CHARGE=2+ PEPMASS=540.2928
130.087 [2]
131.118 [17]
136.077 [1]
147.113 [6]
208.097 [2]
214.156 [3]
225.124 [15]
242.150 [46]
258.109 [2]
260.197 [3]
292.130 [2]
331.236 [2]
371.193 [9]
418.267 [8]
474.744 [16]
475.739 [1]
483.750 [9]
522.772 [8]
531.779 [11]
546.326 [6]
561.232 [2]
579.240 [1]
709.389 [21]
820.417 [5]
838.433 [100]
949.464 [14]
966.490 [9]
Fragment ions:
147.113	y1 +K
260.197	y2 +I
331.236	y3 +A
418.267	y4 +S
546.326	y5 +Q
709.389	y6 +Y
838.433	y7 +E
966.490	y8 +Q
483.750	y8^2
242.150	b2 +LQ
371.193	b3 +E
130.087	y1-NH3
820.417	y7-H2O
949.464	y8-NH3
474.744	y8-H2O^2
225.124	b2-NH3
214.156	a2
531.779	precursor-NH3^2
258.109	int. QE
292.130	int. YQ
136.077	Imm-Y
Possible sequences: {"LQEYQSAIK": 0.99}
Chemical formula: C48H78N12O16
Theoretical neutral mass: 1078.5659 Da
Intensity explained: 90%
From protein: Peroxisome proliferator-activated receptor gamma (PPARG, P37231)
Location: 99-107
Taxon: Homo sapiens
Residues whose order the peaks leave open: none

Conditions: The sample was obtained from Homo sapiens. The digest was prepared with trypsin. The experiment used HCD for fragmentation.